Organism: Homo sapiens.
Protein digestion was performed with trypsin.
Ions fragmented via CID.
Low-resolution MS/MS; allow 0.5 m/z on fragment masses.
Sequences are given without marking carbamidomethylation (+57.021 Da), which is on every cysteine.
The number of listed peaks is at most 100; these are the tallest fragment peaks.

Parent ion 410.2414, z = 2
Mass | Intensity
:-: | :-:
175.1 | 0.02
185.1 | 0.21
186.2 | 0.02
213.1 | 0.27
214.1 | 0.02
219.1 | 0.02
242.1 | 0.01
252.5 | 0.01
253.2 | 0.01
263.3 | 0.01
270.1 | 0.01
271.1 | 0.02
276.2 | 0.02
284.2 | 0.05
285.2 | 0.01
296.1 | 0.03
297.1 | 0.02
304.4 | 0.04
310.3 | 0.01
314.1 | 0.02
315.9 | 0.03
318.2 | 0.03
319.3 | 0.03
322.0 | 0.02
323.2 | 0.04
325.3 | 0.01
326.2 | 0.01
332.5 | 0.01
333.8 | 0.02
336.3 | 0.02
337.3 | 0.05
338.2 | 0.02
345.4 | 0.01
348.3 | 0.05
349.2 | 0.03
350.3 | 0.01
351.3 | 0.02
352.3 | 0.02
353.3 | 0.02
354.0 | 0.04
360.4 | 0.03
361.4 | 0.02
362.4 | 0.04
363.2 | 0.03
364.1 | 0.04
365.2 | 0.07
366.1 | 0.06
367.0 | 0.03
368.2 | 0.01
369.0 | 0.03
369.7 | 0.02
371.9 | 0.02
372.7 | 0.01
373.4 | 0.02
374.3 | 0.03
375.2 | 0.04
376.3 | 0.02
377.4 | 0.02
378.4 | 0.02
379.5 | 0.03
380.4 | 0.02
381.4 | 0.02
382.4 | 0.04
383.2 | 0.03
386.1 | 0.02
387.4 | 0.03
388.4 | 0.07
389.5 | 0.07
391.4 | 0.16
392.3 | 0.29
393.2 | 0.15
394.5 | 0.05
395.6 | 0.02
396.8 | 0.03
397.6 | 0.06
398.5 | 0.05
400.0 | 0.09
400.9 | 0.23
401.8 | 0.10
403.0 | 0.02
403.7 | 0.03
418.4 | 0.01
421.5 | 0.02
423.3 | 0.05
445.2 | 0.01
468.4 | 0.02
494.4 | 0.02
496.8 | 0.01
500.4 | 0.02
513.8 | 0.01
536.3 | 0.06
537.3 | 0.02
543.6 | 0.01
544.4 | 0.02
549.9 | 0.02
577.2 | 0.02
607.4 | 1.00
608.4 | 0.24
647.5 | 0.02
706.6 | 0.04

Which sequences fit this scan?
IVALM(ox)TR
Match probability: 99%

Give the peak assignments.
276.2 (y2 +TR), 423.3 (y3 +M(ox)), 536.3 (y4 +L), 607.4 (y5 +A), 213.1 (b2 +IV), 284.2 (b3 +A), 544.4 (b5 +LM(ox)), 185.1 (a2), 537.3 (y4 iso1), 608.4 (y5 iso1)

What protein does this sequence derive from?
DNA topoisomerase 2-beta (TOP2B, Q02880), residues 256 to 262.

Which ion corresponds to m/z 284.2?
The peak at m/z 284.2 is b3: the first 3 residues (IVA), charge 1+.